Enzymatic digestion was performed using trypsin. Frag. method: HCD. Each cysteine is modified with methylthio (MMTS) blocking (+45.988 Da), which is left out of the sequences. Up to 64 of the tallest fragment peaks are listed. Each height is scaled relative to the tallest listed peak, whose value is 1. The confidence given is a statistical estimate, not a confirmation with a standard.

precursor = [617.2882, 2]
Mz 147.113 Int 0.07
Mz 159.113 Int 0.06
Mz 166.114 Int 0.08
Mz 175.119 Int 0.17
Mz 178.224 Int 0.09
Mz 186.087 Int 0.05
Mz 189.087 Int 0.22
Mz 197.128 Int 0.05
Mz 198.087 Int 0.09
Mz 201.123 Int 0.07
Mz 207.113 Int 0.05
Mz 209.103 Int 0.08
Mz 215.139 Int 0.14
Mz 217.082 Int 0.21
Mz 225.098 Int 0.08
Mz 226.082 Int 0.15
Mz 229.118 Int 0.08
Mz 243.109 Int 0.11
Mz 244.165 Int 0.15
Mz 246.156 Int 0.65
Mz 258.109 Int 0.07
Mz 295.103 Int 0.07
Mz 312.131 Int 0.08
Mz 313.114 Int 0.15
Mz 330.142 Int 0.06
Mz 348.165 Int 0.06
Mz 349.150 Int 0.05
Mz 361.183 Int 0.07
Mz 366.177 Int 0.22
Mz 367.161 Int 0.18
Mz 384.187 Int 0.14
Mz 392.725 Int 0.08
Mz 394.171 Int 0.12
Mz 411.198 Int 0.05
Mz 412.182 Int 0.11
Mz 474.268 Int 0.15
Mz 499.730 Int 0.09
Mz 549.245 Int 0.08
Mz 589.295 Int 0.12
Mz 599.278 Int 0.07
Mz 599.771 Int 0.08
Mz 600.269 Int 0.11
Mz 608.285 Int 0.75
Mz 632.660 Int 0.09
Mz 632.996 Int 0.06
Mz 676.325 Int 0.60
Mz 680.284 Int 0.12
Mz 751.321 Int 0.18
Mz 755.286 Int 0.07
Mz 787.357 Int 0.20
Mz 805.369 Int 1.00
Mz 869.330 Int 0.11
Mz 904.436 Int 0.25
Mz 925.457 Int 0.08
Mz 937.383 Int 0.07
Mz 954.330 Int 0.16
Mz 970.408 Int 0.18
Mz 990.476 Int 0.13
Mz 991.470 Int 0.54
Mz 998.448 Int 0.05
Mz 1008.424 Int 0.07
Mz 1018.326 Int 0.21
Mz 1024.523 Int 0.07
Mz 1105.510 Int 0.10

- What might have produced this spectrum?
  QNSVESDLDAR 99%

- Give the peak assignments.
  175.119 = y1, 189.087 = ES-CO internal, 201.123 = VE-CO internal, 217.082 = ES internal, 225.098 = b2-H2O, 226.082 = b2-NH3, 229.118 = VE internal, 243.109 = b2, 246.156 = y2, 312.131 = b3-H2O, 313.114 = b3-NH3, 330.142 = b3, 361.183 = y3, 411.198 = b4-H2O, 412.182 = b4-NH3, 474.268 = y4, 589.295 = y5, 608.285 = p-H2O^2, 676.325 = y6, 787.357 = y7-H2O, 805.369 = y7, 904.436 = y8, 970.408 = b9-H2O, 991.470 = y9, 1105.510 = y10